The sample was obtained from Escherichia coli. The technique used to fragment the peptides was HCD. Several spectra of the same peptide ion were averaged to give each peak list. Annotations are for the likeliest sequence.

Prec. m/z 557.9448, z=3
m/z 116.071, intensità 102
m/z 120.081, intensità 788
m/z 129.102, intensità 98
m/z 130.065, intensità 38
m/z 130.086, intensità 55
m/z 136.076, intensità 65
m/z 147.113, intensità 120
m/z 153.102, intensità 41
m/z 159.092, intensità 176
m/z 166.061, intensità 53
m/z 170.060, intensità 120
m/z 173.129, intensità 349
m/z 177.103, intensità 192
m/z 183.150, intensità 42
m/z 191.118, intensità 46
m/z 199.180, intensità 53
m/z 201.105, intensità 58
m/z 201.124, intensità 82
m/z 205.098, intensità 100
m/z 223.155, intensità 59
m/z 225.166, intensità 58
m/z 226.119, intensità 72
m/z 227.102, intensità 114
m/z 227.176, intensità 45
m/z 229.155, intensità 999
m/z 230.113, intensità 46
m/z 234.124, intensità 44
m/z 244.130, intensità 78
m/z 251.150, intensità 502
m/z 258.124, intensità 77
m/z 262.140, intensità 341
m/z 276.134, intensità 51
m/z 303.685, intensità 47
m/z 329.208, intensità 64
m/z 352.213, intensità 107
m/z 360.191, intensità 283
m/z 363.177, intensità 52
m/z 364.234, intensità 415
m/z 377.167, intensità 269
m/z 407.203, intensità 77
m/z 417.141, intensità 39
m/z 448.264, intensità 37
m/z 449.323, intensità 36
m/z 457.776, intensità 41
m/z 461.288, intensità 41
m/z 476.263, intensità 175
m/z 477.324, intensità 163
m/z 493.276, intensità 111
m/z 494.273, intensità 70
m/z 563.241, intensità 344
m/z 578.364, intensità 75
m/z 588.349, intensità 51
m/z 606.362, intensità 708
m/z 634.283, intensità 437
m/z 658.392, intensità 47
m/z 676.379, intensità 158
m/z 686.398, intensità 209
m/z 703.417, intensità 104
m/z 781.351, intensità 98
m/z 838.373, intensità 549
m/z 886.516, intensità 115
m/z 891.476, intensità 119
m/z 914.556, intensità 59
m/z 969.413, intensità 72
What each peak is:
- y1+ +K, 147.113
- y2+ +D, 262.140
- y3+ +D, 377.167
- y4+ +W, 563.241
- y5+ +A, 634.283
- y6+ +F, 781.351
- y7+ +G, 838.373
- y8+ +M, 969.413
- b2+ +LH, 251.150
- b3+ +I, 364.234
- b4+ +I, 477.324
- b5+ +E, 606.362
- b5++, 303.685
- b6+ +P, 703.417
- b6++, 352.213
- b8+ +MG, 891.476
- y1-H2O+, 129.102
- y1-NH3+, 130.086
- y2-H2O+, 244.130
- b5-H2O+, 588.349
- a2+, 223.155
- a4+, 449.323
- a5+, 578.364
- int GF-CO, 177.103
- int II-CO, 199.180
- int GF, 205.098
- int EP, 227.102
- int II, 227.176
- int AW, 258.124
- int GFA, 276.134
- int WDD, 417.141
- int HIIE, 493.276
- imm F, 120.081
- imm W, 159.092
- int HIIE iso1, 494.273
Peptide: LHIIEPMGFAWDDK
Assignment confidence: 0.99
Modified residues: none
Calculated mass: 1670.8127 Da
Explained intensity: 65%
Protein match: tRNA (cytidine(34)-2'-O)-methyltransferase (trmL, P0AGJ7)
Residues: 29-42
Organism: Escherichia coli